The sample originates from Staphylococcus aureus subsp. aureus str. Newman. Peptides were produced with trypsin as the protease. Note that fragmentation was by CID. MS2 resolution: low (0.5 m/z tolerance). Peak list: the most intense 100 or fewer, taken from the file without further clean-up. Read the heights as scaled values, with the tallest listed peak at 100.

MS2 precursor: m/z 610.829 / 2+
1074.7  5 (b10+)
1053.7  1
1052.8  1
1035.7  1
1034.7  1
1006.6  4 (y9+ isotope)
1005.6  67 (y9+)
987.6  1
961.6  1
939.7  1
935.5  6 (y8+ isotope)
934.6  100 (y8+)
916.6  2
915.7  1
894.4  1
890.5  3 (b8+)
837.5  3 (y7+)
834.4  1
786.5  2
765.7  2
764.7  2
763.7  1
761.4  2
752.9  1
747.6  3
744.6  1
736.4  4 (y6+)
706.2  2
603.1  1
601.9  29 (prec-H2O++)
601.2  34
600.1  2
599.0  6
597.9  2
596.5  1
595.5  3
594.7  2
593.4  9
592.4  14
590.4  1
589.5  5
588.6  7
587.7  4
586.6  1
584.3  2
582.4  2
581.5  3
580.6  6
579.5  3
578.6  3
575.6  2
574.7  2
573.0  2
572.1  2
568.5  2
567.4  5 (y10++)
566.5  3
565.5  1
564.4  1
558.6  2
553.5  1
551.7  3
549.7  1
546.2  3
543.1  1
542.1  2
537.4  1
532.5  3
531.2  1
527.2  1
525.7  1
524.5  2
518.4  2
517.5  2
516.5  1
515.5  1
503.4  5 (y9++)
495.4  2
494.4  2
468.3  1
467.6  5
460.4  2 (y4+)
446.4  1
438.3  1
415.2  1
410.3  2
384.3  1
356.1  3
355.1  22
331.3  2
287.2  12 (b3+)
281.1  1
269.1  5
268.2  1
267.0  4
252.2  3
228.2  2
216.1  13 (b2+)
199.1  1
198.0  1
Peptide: SKAPTFEEALK
Posterior probability: 99%
Modifications: none; Theoretical neutral mass: 1219.6449 Da; Intensity explained: 51%; Bond coverage: 8 of 10; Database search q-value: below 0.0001; Observed mass: 1219.643 Da; Residues the ladder does not order: F6-E7, A9-L10